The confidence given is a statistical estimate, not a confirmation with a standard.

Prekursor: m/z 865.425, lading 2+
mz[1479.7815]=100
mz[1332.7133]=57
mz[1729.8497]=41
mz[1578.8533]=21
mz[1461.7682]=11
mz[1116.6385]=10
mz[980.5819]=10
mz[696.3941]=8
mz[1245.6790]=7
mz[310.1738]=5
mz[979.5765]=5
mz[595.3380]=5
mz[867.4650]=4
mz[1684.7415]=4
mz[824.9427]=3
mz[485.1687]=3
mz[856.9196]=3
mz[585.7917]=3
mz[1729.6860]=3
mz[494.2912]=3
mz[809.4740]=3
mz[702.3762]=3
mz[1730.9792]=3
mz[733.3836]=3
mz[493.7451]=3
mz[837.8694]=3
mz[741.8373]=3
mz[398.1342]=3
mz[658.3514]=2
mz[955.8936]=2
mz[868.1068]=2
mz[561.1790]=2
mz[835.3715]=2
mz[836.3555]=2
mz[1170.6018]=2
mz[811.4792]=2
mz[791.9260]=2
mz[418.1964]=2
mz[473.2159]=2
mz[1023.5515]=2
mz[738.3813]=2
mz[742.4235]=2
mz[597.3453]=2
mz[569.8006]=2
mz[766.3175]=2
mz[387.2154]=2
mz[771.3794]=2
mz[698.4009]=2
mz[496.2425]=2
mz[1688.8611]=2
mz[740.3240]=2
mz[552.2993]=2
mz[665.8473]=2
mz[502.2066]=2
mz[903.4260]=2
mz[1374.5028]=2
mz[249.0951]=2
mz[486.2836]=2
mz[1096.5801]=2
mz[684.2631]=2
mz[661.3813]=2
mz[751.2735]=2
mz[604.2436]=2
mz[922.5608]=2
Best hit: C(triox)VFSEHGLLTTLAYK - 0.90
Elemental formula: C77H120N18O25S
Organism: Mus musculus
Measured neutral mass: 1728.835 Da
Order taken from the database: L12-A13, Y14-K15
Labelled peaks:
mz[1479.7815]=100 = y13
mz[1332.7133]=57 = y12
mz[1729.8497]=41 = precursor
mz[1578.8533]=21 = y14
mz[1461.7682]=11 = y13-H2O
mz[1116.6385]=10 = y10
mz[980.5819]=10 = ?
mz[696.3941]=8 = y6
mz[1245.6790]=7 = y11
mz[310.1738]=5 = y2
mz[979.5765]=5 = y9
mz[595.3380]=5 = y5
mz[867.4650]=4 = ?
mz[1684.7415]=4 = ?
mz[824.9427]=3 = ?
mz[485.1687]=3 = b4
mz[856.9196]=3 = precursor-NH3++
mz[585.7917]=3 = ?
mz[1729.6860]=3 = ?
mz[494.2912]=3 = y4
mz[809.4740]=3 = y7
mz[702.3762]=3 = ?
mz[1730.9792]=3 = ?
mz[733.3836]=3 = ?
mz[493.7451]=3 = ?
mz[837.8694]=3 = ?
mz[741.8373]=3 = ?
mz[398.1342]=3 = b3
mz[658.3514]=2 = y12-NH3++
mz[955.8936]=2 = ?
mz[868.1068]=2 = ?
mz[561.1790]=2 = ?
mz[835.3715]=2 = ?
mz[836.3555]=2 = ?
mz[1170.6018]=2 = ?
mz[811.4792]=2 = ?
mz[791.9260]=2 = ?
mz[418.1964]=2 = ?
mz[473.2159]=2 = ?
mz[1023.5515]=2 = ?
mz[738.3813]=2 = ?
mz[742.4235]=2 = ?
mz[597.3453]=2 = ?
mz[569.8006]=2 = ?
mz[766.3175]=2 = ?
mz[387.2154]=2 = ?
mz[771.3794]=2 = ?
mz[698.4009]=2 = ?
mz[496.2425]=2 = ?
mz[1688.8611]=2 = ?
mz[740.3240]=2 = ?
mz[552.2993]=2 = ?
mz[665.8473]=2 = ?
mz[502.2066]=2 = ?
mz[903.4260]=2 = ?
mz[1374.5028]=2 = ?
mz[249.0951]=2 = ?
mz[486.2836]=2 = ?
mz[1096.5801]=2 = ?
mz[684.2631]=2 = ?
mz[661.3813]=2 = ?
mz[751.2735]=2 = b6
mz[604.2436]=2 = ?
mz[922.5608]=2 = y8

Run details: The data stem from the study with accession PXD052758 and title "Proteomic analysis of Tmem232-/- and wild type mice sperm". The sample was obtained from Mus musculus. Sample details: material: sperm from caudal epididymis; time: 8 weeks old; multiplexed genotypes: Tmem232 knockout and wild type. Enzymatic digestion was performed using trypsin. The instrument was timsTOF Pro. Fragment peaks have been charge-reduced to 1+ wherever their charge could be determined.